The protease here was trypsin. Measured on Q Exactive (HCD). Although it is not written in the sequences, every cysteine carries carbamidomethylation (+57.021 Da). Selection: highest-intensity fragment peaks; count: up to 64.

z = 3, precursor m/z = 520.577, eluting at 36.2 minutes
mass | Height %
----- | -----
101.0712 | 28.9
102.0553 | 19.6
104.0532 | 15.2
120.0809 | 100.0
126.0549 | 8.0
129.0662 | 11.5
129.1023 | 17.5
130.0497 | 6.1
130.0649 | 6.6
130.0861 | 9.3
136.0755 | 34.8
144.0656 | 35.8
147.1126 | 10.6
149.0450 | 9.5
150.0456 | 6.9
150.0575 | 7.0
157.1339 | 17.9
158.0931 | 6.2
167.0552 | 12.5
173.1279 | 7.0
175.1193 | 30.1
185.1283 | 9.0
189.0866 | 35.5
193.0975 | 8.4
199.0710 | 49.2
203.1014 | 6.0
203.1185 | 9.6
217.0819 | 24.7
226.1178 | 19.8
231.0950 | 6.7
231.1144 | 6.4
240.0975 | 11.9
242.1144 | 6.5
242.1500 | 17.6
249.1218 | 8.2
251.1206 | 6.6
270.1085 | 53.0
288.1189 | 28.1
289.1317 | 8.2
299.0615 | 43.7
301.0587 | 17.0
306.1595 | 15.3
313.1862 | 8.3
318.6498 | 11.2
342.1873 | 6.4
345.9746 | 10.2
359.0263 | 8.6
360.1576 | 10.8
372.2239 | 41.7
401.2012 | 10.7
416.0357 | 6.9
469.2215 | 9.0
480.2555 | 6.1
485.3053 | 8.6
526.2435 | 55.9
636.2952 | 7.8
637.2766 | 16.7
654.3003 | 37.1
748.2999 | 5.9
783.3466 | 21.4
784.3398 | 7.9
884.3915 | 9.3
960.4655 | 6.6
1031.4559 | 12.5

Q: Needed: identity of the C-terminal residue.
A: It is arginine (R).

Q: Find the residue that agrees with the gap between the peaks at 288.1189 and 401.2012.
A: The two peaks differ by 113.0823; this matches leucine or isoleucine (L/I), residue mass 113.0841.

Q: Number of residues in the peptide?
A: Its length is 13 residues.

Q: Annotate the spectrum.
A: immonium Q 101.0712; immonium E 102.0553; immonium M 104.0532; immonium F 120.0809; immonium Y 136.0755; internal AL-CO 157.1339; y1-NH3+ 158.0931; y1+ 175.1193; internal AL 185.1283; a2+ 189.0866; b2-H2O+ 199.0710; internal TE-CO 203.1014; b2+ 217.0819; internal TE 231.0950; internal FT-H2O 231.1144; internal LQ 242.1500; internal FT 249.1218; b3-H2O+ 270.1085; b3+ 288.1189; y2-NH3+ 289.1317; y2+ 306.1595; internal ALQ 313.1862; b4+ 401.2012; y3+ 469.2215; y4+ 526.2435; y5-NH3+ 637.2766; y5+ 654.3003; y6+ 783.3466; y7+ 884.3915; y8+ 1031.4559

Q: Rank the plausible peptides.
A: DTALQFTEQGYMR (prob. 0.99)

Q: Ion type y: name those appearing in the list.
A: y1, y2, y3, y4, y5, y6, y7 and y8.

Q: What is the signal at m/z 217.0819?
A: m/z 217.0819 = b2+; the first 2 residues (DT), charge 1+.